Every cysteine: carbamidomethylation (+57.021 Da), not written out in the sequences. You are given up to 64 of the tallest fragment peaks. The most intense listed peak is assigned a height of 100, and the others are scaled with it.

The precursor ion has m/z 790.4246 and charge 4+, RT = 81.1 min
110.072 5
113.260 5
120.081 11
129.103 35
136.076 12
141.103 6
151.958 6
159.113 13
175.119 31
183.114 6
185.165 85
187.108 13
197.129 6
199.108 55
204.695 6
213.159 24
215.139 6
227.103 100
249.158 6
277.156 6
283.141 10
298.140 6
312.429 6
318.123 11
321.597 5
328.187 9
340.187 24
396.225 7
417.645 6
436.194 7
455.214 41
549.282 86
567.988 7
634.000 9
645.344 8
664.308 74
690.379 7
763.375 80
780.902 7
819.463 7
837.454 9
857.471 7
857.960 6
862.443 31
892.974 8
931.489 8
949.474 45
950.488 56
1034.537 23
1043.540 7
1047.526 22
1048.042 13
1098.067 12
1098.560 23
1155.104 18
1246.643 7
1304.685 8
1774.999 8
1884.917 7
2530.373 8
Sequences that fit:
1. VIPELNGKLTGMAFRVPTAN[Deamidated]VSVVDLTCR | 80%
2. VIPELN[Deamidated]GKLTGMAFRVPTANVSVVDLTCR | 5%
The peaks do not settle the modification site.
From protein: Glyceraldehyde-3-phosphate dehydrogenase (GAPDH, P04406) | Location: 220-248 | Protein's organism: Homo sapiens | Precursor neutral mass: 3157.669 Da
Fragment ions (first sequence): y1 (175.119) | y3 (436.194) | y4 (549.282) | y5 (664.308) | y6 (763.375) | y7 (862.443) | y8 (949.474) | y19²⁺ (1047.526) | y26³⁺ (950.488) | b2 (213.159) | y2-NH3 (318.123) | a2 (185.165) | internal VS-CO (159.113) | internal VS (187.108) | internal VP (197.129) | internal PT (199.108) | internal LT (215.139) | internal PE (227.103) | internal VDL (328.187) | internal IPE (340.187) | F immonium (120.081)

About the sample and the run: Sampled organism(s): Homo sapiens. Recorded for this sample: strain: SW480; material: colon carcinoma cells; treatment: KP1537; extract: cytoplasmic fraction; method: shotgun LC-MS/MS, Q Exactive. enzyme=trypsin. The data were collected using HCD fragmentation.